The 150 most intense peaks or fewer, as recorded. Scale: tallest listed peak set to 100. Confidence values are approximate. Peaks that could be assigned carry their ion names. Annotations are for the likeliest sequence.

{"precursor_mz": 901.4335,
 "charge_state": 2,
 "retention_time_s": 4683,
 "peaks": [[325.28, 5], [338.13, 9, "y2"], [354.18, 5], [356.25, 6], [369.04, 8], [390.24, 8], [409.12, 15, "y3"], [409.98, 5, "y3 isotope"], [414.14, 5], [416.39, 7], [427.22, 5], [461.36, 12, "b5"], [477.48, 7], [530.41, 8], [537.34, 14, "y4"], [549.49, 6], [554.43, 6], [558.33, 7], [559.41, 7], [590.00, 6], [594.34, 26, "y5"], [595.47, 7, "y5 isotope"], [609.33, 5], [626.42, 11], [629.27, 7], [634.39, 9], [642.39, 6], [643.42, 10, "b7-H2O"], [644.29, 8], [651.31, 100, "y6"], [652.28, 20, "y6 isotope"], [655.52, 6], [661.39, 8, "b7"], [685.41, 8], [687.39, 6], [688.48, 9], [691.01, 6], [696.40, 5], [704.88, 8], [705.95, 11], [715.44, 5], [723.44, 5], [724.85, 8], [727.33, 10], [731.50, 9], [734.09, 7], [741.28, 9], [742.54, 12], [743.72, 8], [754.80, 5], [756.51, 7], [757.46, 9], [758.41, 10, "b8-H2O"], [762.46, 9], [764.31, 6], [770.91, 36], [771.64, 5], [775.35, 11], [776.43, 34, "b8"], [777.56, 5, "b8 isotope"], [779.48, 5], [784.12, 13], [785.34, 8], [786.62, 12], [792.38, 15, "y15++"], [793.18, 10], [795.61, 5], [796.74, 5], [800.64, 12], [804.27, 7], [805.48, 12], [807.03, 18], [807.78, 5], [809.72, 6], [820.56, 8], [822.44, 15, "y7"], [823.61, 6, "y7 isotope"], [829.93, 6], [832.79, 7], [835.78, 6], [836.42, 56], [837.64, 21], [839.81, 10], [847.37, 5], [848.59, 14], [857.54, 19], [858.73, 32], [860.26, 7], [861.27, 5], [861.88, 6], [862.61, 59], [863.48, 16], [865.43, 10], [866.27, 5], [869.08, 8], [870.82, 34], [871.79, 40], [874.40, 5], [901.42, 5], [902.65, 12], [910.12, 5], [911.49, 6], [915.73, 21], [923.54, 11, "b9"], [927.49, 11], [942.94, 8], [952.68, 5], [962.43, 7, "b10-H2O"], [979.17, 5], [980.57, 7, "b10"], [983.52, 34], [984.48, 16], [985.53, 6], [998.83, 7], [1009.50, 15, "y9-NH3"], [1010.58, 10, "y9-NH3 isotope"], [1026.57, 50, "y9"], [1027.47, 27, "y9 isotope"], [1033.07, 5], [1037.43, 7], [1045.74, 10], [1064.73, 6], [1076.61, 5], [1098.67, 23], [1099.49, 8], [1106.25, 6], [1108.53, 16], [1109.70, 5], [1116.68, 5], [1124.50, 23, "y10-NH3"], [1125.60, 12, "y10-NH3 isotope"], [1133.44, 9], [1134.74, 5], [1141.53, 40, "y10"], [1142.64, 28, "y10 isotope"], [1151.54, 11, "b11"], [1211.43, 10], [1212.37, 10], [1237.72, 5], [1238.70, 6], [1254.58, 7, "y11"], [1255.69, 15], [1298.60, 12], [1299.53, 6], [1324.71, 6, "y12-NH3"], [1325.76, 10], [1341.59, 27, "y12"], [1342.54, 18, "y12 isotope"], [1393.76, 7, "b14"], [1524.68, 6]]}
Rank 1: AFGGQSLDFGK(+43.01)GGQAYR, very likely, 90%
Modifications: carbamylation on K11
Elemental formula: C79H116N24O25
Mass error: -1.1 ppm
Explained intensity: 34%
Cleavages seen: 12 of 16
Order not fixed by the main ion series: A1-F2, G3-Q5, Y16-R17

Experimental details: The study's record names Triticum aestivum and [Pennisetum] glaucum subsp. monodii. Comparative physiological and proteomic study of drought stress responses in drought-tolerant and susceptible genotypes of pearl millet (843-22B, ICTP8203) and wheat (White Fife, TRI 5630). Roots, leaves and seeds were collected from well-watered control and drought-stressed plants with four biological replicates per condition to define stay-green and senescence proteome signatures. SDS/phenol protein extraction, SDS-PAGE pre-fractionation, in-gel trypsin digestion; 1 µg peptides on EASY-Spray C18 50 cm column, 90 min gradient, nESI-MS/MS on LTQ Orbitrap Elite, top-20 CID data-dependent acquisition; NSAF label-free quantification. The sample: extract: total protein, SDS-PAGE pre-fractionated, in-gel tryptic digest. The protease used was trypsin. Acquisition: CID on LTQ Orbitrap Elite. Fragment masses are of low resolution, good to about 0.5 m/z.